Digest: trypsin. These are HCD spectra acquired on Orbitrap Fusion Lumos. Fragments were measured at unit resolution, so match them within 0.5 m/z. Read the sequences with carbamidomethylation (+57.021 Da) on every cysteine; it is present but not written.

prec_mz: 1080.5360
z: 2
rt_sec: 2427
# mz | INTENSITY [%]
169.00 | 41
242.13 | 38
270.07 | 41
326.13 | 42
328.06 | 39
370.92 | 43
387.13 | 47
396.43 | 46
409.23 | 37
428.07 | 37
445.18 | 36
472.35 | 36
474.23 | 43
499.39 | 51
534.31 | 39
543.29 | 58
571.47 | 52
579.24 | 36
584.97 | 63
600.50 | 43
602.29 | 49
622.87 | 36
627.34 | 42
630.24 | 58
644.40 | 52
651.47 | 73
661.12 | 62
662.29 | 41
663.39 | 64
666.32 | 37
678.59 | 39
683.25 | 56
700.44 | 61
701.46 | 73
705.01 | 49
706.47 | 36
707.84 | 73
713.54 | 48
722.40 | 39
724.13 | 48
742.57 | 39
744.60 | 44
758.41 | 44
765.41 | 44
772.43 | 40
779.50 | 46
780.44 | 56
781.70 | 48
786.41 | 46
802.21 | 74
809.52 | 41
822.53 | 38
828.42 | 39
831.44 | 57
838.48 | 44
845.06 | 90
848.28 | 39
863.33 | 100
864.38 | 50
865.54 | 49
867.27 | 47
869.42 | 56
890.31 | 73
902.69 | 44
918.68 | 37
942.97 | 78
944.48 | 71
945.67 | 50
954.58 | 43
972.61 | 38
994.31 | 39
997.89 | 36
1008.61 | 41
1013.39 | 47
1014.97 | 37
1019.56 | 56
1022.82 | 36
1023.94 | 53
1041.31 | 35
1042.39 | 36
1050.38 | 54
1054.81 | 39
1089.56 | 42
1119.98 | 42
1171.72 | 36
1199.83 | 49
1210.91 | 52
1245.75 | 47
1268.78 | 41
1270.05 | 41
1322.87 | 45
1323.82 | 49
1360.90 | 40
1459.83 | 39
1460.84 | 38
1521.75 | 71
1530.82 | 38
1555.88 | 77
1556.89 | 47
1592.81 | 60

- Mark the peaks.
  {"663.39": "y6", "863.33": "y8", "1089.56": "y10", "1245.75": "y12", "1360.90": "y13", "1459.83": "y14", "1530.82": "y15", "822.53": "y16++", "630.24": "b6", "701.46": "b7", "864.38": "y8 isotope", "1460.84": "y14 isotope"}

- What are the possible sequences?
  1. DASDQIAVDGVLISLDGTENK (prob. 0.99)

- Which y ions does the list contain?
  y6, y8, y10, y12, y13, y14, y15 and y16.

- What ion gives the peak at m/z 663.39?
  For m/z 663.39, the assignment is y6: the last 6 residues (DGTENK), charge 1+.

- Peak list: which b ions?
  b6 and b7.

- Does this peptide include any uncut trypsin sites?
  Missed cleavages: none.